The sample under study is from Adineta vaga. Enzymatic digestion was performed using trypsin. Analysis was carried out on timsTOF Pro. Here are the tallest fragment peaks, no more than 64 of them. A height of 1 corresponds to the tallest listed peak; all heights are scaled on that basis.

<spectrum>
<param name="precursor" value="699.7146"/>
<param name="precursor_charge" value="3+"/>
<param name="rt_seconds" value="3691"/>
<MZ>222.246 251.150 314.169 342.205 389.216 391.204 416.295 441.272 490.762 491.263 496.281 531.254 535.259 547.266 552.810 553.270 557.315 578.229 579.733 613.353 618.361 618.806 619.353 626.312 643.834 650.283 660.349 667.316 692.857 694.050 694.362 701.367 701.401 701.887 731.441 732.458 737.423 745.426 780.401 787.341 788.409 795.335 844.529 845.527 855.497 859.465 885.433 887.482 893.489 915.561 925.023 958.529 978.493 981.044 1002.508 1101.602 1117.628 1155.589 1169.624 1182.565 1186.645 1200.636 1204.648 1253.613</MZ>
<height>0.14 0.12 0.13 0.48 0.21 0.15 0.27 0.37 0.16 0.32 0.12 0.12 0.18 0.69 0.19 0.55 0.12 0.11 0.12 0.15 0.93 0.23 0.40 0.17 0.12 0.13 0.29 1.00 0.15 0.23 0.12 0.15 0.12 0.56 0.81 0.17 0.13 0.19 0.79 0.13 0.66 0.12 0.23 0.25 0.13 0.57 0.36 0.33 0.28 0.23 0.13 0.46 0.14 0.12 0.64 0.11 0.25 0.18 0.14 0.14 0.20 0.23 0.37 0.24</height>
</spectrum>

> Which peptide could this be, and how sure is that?
HLSTNNLLSSDALISDLRK 0.99

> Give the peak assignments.
- b2+, 251.150
- y3+, 416.295
- b9++, 490.762
- b5-H2O+, 535.259
- b5+, 553.270
- y5+, 618.361
- b12-NH3++, 618.806
- b6-NH3+, 650.283
- b6+, 667.316
- prec-NH3+++, 694.050
- y6+, 731.441
- b7+, 780.401
- y7+, 844.529
- y7+ M+1, 845.527
- b8+, 893.489
- y8+, 915.561
- y10+, 1117.628
- b11+, 1182.565
- y11-H2O+, 1186.645
- y11+, 1204.648
- b12+, 1253.613

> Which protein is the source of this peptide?
Tr-type G domain-containing protein (XAT740_LOCUS38334, A0A815RLB1, Adineta ricciae), residues 287 to 305 (not unique: other genes encoding it, 2).